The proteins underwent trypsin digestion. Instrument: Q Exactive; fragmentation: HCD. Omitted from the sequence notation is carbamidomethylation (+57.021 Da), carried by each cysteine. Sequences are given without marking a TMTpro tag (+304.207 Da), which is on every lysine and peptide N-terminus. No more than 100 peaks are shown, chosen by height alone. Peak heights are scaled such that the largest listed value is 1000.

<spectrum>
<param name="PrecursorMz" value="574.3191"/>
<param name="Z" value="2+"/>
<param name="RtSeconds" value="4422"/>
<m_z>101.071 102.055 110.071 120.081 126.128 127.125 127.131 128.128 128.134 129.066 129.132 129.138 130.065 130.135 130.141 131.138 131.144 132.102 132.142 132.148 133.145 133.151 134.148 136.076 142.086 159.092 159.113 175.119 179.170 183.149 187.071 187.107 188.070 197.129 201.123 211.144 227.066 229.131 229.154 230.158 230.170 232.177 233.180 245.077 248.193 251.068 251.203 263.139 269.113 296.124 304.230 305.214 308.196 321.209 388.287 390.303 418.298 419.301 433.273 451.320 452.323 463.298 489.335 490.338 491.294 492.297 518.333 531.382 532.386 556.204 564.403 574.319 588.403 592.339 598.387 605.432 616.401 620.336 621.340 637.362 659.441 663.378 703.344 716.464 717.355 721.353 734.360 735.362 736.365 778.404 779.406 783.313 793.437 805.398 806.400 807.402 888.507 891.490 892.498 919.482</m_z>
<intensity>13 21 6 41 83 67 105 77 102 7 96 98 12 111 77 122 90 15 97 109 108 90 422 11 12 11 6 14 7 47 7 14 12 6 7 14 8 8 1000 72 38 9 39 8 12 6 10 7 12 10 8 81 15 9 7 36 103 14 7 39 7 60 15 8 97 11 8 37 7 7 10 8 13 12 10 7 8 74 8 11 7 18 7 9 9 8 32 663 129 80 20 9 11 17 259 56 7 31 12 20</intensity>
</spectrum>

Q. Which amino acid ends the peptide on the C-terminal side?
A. Leucine or isoleucine, symbol L/I.

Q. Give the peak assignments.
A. y(2) at 229.15, b(1) at 491.29, b(2) at 620.34, b(3) at 735.36, b(4) at 806.40, b(5) at 919.48, y(2)-H2O at 211.14, b(3)-H2O at 717.36, a(1) at 463.30, a(2) at 592.34, a(4) at 778.40, a(5) at 891.49, precursor²⁺ at 574.32, DA internal at 187.07, ED-H2O internal at 227.07, ED internal at 245.08, E immonium at 102.06, W immonium at 159.09, whole tag at 305.21, tag reporter at 126.13, tag reporter at 127.13, tag reporter at 127.13, tag reporter at 128.13, tag reporter at 128.13, tag reporter at 129.13, tag reporter at 129.14, tag reporter at 130.14, tag reporter at 130.14, tag reporter at 131.14, tag reporter at 131.14, tag reporter at 132.14, tag reporter at 132.15, tag reporter at 133.15, tag reporter at 133.15, tag reporter at 134.15, y(2) isotope at 230.16, b(1) isotope at 492.30, b(2) isotope at 621.34, b(3) isotope at 736.37, a(4) isotope at 779.41, b(4) isotope at 807.40, a(5) isotope at 892.50

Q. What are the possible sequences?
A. {"WEDAIPL": 0.90}